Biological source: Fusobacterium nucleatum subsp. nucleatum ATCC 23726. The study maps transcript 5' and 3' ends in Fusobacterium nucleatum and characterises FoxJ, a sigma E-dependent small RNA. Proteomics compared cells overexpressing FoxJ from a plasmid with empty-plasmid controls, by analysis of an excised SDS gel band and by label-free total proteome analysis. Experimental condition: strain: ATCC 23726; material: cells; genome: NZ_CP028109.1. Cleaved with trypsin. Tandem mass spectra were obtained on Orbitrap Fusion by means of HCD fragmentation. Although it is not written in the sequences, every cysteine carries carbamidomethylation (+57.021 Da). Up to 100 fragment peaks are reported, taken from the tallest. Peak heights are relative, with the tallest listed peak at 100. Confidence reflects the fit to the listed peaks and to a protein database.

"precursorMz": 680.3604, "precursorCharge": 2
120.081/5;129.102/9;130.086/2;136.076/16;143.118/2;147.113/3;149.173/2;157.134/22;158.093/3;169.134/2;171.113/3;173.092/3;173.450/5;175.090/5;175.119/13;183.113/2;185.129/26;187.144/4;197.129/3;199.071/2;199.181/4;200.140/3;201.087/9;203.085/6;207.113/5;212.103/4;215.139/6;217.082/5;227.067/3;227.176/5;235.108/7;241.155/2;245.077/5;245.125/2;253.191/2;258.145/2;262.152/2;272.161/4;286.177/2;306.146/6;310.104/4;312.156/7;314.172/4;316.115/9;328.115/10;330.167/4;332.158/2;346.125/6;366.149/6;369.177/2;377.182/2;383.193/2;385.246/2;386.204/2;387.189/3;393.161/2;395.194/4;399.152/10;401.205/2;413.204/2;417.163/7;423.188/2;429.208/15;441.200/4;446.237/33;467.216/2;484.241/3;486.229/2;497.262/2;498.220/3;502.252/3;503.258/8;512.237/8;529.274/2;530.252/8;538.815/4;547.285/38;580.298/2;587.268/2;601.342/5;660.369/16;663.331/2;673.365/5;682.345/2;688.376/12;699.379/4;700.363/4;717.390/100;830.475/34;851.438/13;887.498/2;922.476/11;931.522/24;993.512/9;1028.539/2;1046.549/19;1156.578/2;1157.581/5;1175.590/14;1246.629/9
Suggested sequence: IAEDTLGITPSSR (0.99)
Elemental formula: C57H98N16O22
Calculated monoisotopic mass: 1358.7042 Da
Matched intensity: 69%
Bonds covered: 11 of 12
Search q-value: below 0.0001
From protein: DNA polymerase III subunit gamma/tau (dnaX, D5RCU7)
Neutral mass: 1358.706 Da
Residues the ladder does not order: P10-S11
Explained peaks: [(143.118, "internal-LG-CO"), (157.134, "a2"), (158.093, "y1-NH3"), (171.113, "internal-LG"), (173.092, "internal-AE-CO"), (175.119, "y1"), (185.129, "b2"), (187.144, "internal-TL-CO"), (197.129, "internal-TL-H2O"), (199.071, "internal-DT-H2O"), (201.087, "internal-AE"), (215.139, "internal-TL"), (217.082, "internal-DT"), (227.067, "internal-ED-H2O"), (245.077, "internal-ED"), (245.125, "y2-NH3"), (262.152, "y2"), (272.161, "internal-TLG"), (286.177, "a3"), (312.156, "internal-DTL-H2O"), (314.172, "b3"), (316.115, "internal-AED"), (328.115, "internal-EDT-H2O"), (330.167, "internal-DTL"), (332.158, "y3-NH3"), (346.125, "internal-EDT"), (385.246, "internal-TLGI"), (387.189, "internal-DTLG"), (417.163, "internal-AEDT"), (429.208, "y4-NH3"), (446.237, "y4"), (502.252, "a5"), (512.237, "b5-H2O"), (529.274, "y5-H2O"), (530.252, "b5"), (547.285, "y5"), (660.369, "y6"), (682.345, "b7-H2O"), (699.379, "y7-H2O"), (717.390, "y7"), (830.475, "y8"), (931.522, "y9"), (1028.539, "y10-H2O"), (1046.549, "y10"), (1157.581, "y11-H2O"), (1175.590, "y11"), (1246.629, "y12")]